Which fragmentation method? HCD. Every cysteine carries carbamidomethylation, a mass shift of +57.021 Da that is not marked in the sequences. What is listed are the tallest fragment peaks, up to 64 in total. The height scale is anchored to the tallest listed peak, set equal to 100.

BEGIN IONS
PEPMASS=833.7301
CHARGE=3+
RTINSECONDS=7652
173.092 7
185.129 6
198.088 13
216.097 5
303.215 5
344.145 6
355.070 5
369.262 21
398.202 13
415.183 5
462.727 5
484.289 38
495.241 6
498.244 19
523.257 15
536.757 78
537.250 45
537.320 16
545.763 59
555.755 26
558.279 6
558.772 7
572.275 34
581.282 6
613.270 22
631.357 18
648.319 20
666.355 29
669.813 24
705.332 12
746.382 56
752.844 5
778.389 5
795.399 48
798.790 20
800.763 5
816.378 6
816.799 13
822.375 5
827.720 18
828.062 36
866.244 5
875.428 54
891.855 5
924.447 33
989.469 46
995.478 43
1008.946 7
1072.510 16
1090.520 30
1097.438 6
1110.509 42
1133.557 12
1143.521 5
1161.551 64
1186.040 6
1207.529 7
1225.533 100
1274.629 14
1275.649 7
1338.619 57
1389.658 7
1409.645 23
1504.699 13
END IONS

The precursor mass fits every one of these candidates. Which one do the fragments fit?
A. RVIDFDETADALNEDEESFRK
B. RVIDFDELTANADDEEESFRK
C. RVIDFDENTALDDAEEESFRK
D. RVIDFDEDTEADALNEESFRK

The peptide is RVIDFDENTALDDAEEESFRK (C).

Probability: 0.99
Fragment assignments: int. TA at 173.092 | int. AL at 185.129 | int. NT-H2O at 198.088 | int. NT at 216.097 | y2 at 303.215 | int. LDD at 344.145 | b3 at 369.262 | y6^2+ at 398.202 | int. ALDD at 415.183 | y7^2+ at 462.727 | b4 at 484.289 | b8^2+ at 495.241 | y8^2+ at 498.244 | b9-H2O^2+ at 536.757 | b9-NH3^2+ at 537.250 | y4 at 537.320 | b9^2+ at 545.763 | y9^2+ at 555.755 | b10-H2O^2+ at 572.275 | b10^2+ at 581.282 | y10^2+ at 613.270 | b5 at 631.357 | y5 at 666.355 | y11^2+ at 669.813 | y12^2+ at 705.332 | b6 at 746.382 | b13^2+ at 752.844 | y6 at 795.399 | prec-H2O^3+ at 827.720 | prec-NH3^3+ at 828.062 | b7 at 875.428 | y7 at 924.447 | b8 at 989.469 | y8 at 995.478 | b9-H2O at 1072.510 | b9 at 1090.520 | y9 at 1110.509 | a10 at 1133.557 | b10 at 1161.551 | y10-H2O at 1207.529 | y10 at 1225.533 | b11 at 1274.629 | y11 at 1338.619 | b12 at 1389.658 | y12 at 1409.645 | b13 at 1504.699